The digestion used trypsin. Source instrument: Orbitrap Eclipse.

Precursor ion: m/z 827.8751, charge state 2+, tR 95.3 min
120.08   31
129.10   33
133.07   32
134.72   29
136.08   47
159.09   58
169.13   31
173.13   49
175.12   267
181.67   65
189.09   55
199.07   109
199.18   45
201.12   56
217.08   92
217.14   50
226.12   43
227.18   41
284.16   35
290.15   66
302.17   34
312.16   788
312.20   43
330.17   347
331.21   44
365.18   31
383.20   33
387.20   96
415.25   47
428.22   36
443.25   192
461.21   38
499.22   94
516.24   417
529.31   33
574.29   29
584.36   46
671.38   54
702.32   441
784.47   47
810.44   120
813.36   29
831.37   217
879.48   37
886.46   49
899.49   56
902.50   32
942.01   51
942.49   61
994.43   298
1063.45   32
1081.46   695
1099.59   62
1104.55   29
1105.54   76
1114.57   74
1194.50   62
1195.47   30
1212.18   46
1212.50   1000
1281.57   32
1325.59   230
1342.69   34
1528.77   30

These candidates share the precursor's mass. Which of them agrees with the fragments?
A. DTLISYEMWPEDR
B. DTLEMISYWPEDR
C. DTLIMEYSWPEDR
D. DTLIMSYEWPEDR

Option: D; peptide: DTLIMSYEWPEDR.

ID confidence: 99%
Peak identities: Imm-Y = 136.08 | Imm-W = 159.09 | y1 = 175.12 | a2 = 189.09 | b2-H2O = 199.07 | LI-CO internal = 199.18 | b2 = 217.08 | LI internal = 227.18 | y2 = 290.15 | a3 = 302.17 | b3-H2O = 312.16 | b3 = 330.17 | b4 = 443.25 | y4-NH3 = 499.22 | y4 = 516.24 | b5 = 574.29 | y5 = 702.32 | y6-H2O = 813.36 | y6 = 831.37 | y7 = 994.43 | y8-H2O = 1063.45 | y8 = 1081.46 | y9-H2O = 1194.50 | y9-NH3 = 1195.47 | y9 = 1212.50 | y10 = 1325.59